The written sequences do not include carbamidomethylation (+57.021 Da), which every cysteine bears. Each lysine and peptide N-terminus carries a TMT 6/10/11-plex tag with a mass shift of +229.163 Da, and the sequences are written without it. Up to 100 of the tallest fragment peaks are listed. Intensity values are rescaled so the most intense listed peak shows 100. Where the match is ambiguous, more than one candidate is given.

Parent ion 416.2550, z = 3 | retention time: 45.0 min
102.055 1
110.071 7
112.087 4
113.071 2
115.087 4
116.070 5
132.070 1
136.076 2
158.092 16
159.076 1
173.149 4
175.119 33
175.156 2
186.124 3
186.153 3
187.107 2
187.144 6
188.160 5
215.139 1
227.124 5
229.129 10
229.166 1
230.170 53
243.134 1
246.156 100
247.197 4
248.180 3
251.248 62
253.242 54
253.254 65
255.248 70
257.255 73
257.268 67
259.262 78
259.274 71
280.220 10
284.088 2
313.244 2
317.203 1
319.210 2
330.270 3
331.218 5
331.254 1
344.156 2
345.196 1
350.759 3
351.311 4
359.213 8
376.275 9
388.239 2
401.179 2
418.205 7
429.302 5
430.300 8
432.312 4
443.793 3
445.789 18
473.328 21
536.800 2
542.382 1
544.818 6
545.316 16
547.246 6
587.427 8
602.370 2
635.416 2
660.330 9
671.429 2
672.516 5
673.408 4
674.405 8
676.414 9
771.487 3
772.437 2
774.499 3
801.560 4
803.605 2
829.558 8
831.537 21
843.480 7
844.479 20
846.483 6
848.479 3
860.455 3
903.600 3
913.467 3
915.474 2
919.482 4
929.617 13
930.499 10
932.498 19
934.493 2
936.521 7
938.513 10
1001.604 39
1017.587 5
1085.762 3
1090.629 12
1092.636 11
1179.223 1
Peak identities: y1 at 175.119; y2 at 246.156; y4 at 418.205; y5 at 547.246; y6 at 660.330; b1 at 587.427; b2^2 at 350.759; b3 at 829.558; b4^2 at 443.793; b5 at 1001.604; y1-17 at 158.092; y2-17 at 229.129; y3-17 at 344.156; y4-17 at 401.179; a2 at 672.516; a3 at 801.560; Imm-E at 102.055; Imm-R-17 at 112.087; tag ion at 230.170
Candidates, best first:
#1 KIEGN[Deamidated]AR: confident
Monoisotopic mass: 1245.7447 Da; Precursor error: -1.2 ppm; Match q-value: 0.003; Stretches of unproven order: none

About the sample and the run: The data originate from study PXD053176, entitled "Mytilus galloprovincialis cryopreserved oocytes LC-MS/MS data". The sample was obtained from Mytilus galloprovincialis. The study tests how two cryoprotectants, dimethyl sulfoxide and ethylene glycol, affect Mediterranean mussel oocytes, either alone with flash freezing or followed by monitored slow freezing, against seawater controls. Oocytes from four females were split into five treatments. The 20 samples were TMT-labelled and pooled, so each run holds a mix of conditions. Proteins were subjected to digestion with trypsin. Measured on LTQ Orbitrap Elite.